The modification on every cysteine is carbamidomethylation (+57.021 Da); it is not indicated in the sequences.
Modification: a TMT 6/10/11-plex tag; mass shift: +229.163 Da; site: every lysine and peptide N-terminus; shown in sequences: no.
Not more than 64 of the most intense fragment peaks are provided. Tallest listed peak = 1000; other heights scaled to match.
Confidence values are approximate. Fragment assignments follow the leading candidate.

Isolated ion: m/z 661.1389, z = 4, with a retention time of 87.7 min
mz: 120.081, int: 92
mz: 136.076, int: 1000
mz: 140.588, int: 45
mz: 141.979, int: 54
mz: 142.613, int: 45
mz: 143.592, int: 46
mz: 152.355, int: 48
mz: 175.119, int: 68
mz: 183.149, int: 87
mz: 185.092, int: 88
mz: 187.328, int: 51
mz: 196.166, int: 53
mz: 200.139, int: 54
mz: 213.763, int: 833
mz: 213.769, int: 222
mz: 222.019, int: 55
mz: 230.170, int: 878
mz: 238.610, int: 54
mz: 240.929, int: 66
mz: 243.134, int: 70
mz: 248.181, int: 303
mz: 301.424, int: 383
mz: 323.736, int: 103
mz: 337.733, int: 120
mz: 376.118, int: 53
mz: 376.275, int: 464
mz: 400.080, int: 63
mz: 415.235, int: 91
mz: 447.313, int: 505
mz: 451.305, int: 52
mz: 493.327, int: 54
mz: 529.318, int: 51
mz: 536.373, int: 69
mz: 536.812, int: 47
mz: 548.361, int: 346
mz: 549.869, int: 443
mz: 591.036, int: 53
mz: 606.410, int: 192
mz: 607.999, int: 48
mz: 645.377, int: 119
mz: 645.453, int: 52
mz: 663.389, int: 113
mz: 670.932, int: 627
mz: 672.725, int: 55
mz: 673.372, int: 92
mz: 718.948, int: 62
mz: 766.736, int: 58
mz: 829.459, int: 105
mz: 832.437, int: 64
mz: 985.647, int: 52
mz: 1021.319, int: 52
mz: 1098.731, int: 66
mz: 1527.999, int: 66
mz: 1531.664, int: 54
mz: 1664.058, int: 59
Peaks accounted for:
imm. Y 136.076
cleaved tag 230.170
internal LE 243.134
b2 2+ 337.733
y1 376.275
y2 447.313
b5 2+ 493.327
y3 548.361
b6 2+ 549.869
b7 2+ 606.410
y4-H2O 645.377
y4 663.389
b8 2+ 670.932
b5 985.647
b6 1098.731
Ranking:
1. SKPLTLLEYNLTM[+15.9949]DTAK | 90%
Chemical formula: C110[13C]12H204N23[15N]3O35S
Precursor mass error: +9.4 ppm
Matched intensity: 56%
Bond coverage: 9 of 16
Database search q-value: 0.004
Source protein: WD repeat-containing protein 7 (Wdr7, Q920I9)
Species: Mus musculus
Stretches of unproven order: S1-K2, P3-T5, Y9-M13

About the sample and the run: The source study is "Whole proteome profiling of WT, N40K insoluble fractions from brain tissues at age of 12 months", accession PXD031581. Species: Mus musculus. Insoluble proteome of hippocampus from 12-month-old wild-type and N40K transgenic mice (splicing-related Alzheimer's disease model) was profiled to find protein changes in insoluble fractions. Samples were TMT-multiplexed and fractionated by basic pH reverse-phase chromatography before LC-MS/MS. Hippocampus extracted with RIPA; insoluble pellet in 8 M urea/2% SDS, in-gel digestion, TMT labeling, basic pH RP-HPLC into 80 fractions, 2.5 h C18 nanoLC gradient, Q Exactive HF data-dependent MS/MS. Sample details: run type: fraction series; material: hippocampus; time: 12 months of age; extract: RIPA-insoluble fraction (8 M urea, 2% SDS); tmt mix: wild type and N40K transgenic; fraction: 33. Protease for the digest: trypsin. Run on Q Exactive HF, fragmented with HCD.